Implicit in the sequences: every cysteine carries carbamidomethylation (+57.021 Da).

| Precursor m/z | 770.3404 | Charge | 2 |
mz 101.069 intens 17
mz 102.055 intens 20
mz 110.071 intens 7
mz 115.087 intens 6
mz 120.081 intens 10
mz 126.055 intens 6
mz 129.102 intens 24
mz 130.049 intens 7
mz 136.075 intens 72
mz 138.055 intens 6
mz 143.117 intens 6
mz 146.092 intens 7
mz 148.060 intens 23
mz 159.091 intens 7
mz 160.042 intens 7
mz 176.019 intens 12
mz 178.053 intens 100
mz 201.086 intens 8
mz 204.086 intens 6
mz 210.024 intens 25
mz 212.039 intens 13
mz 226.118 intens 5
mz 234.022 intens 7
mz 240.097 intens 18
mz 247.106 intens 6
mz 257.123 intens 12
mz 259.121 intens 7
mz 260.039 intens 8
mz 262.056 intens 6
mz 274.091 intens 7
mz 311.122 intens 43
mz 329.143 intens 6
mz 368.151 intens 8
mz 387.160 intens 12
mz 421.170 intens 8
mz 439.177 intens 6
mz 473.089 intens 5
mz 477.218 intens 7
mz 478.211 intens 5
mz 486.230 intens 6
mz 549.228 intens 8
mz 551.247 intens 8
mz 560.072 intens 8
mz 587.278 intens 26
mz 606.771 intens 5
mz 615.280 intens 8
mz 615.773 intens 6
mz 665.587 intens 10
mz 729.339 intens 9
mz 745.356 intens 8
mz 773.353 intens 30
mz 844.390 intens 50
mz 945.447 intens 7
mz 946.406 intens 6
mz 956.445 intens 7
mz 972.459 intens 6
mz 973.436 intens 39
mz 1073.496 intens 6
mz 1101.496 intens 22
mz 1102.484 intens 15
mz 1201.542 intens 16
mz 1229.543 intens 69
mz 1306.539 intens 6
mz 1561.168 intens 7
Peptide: DDRVTWAEQQYE [high]
Chemical formula: C66H94N18O25 | Calculated monoisotopic mass: 1538.6638 Da | Backbone bonds with an ion: 9 of 11 | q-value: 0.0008 | Neutral mass: 1538.666 Da | Order taken from the database: D1-R3
Peak assignments:
101.07 imm Q
102.06 imm E
130.05 y1-H2O
136.08 imm Y
148.06 y1
159.09 imm W
201.09 AE internal
257.12 QQ internal
311.12 y2
329.14 AEQ internal
387.16 b3
421.17 y3-H2O
439.18 y3
478.21 b8-H2O++
486.23 b4
549.23 y4-H2O
551.25 b9++
587.28 b5
606.77 b10-NH3++
615.28 b10++
745.36 a6
773.35 b6
844.39 b7
973.44 b8
1073.50 a9
1101.50 b9
1229.54 b10

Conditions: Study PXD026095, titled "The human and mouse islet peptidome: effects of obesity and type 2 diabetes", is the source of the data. Organisms in this study: Homo sapiens and Mus musculus. Prep note: protease digestion skipped. Mass spectrometer used: Q Exactive.